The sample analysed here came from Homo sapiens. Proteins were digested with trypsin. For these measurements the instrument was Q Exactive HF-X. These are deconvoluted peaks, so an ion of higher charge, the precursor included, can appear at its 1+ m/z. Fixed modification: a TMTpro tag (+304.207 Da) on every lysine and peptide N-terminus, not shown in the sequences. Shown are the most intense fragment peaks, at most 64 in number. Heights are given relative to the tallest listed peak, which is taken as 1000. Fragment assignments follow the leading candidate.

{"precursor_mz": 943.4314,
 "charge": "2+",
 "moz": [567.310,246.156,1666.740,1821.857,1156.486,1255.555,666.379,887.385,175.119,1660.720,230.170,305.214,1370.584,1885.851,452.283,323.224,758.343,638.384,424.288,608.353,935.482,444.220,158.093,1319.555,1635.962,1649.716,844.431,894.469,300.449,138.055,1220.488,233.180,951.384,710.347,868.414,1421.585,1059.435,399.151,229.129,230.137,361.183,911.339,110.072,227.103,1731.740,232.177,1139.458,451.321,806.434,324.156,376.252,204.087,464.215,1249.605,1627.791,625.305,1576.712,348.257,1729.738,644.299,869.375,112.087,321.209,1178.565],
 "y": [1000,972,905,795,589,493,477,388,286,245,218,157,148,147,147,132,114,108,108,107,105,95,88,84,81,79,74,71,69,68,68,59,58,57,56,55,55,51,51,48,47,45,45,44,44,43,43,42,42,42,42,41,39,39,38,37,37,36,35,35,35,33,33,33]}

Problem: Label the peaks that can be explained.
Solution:
175.119 y1 +R
246.156 y2 +A
361.183 y3 +D
951.384 y8
1220.488 y11 +PGD
1319.555 y12 +V
452.283 b1 +F
567.310 b2 +D
666.379 b3 +V
935.482 b6 +PGD
1178.565 b8 +EN
1249.605 b9 +A
158.093 y1-NH3
229.129 y2-NH3
444.220 y4-CH4SO
644.299 y6-CH4SO
758.343 y7-CH4SO
887.385 y8-CH4SO
1059.435 y10-CH4SO
1156.486 y11-CH4SO
1255.555 y12-CH4SO
1370.584 y13-CH4SO
1576.712 b12-CH4SO
424.288 a1
638.384 a3
1885.851 p
399.151 PGDE internal
112.087 immonium R-NH3
305.214 tag ion

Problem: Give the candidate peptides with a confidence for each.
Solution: {"FDVPGDENAEM[+15.9949]DAR": "99%"}

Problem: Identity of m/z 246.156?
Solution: m/z 246.156: y2, the last 2 residues (AR), charge 1+.